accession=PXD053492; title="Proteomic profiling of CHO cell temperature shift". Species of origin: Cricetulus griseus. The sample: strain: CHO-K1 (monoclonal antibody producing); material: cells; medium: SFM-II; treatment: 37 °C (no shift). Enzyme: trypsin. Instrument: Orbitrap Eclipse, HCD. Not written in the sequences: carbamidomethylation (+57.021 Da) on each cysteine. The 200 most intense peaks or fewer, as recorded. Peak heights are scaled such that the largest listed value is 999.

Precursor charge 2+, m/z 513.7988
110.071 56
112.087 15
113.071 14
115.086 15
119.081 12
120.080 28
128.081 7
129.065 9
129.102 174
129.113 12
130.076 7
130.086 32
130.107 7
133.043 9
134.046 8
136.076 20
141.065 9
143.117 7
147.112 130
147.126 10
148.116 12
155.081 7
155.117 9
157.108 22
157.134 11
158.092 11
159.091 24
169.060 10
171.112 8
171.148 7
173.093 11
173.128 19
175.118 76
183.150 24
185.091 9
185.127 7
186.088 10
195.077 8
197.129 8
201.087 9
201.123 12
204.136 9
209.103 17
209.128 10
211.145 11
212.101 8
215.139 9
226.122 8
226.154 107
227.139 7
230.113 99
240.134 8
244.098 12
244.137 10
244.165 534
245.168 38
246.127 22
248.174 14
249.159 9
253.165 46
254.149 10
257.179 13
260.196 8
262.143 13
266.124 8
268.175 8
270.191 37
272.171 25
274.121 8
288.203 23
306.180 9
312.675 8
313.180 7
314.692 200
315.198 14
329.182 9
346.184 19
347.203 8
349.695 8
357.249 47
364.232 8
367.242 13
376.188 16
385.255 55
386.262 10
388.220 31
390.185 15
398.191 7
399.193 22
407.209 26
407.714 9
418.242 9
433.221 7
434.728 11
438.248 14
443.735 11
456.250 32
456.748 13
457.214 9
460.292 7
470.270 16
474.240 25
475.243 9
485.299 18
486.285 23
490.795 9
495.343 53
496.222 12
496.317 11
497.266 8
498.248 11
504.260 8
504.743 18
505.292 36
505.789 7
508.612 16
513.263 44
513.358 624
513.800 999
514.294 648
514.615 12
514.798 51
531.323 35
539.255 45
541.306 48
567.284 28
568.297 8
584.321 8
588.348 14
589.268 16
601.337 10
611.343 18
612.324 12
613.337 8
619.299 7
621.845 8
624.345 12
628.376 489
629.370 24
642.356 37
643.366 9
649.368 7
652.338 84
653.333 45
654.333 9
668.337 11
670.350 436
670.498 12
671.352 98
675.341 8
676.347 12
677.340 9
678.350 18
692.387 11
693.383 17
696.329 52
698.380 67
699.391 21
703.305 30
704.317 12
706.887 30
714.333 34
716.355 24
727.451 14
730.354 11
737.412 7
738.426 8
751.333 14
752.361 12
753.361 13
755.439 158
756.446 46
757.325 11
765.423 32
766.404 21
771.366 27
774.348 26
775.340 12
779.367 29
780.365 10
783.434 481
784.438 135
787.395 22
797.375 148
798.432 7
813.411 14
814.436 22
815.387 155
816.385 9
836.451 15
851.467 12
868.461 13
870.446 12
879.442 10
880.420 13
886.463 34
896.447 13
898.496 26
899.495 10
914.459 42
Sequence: RLEAAELPK
Match confidence: 99%
Mods: none | Calculated monoisotopic mass: 1025.5869 Da | Bond coverage: 6 of 8 | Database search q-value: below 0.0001 | Measured neutral mass: 1025.583 Da
Annotation: immonium R-NH3 112.087, y1-H2O 129.102, a1 129.113, y1-NH3 130.086, y1 147.112, y1 M+1 148.116, internal-EA-CO 173.093, internal-LP-CO 183.150, internal-EA 201.087, internal-LP 211.145, y2-H2O 226.154, y2-NH3 227.139, y2 244.165, y2 M+1 245.168, b2-NH3 253.165, b2 270.191, y3 357.249, b4 470.270, prec++ 513.800, b5 541.306, y6-NH3 611.343, a6 642.356, b6-H2O 652.338, b6 670.350, b6 M+1 671.352, a7 755.439, a7 M+1 756.446, b7-H2O 765.423, b7-NH3 766.404, b7 783.434, b7 M+1 784.438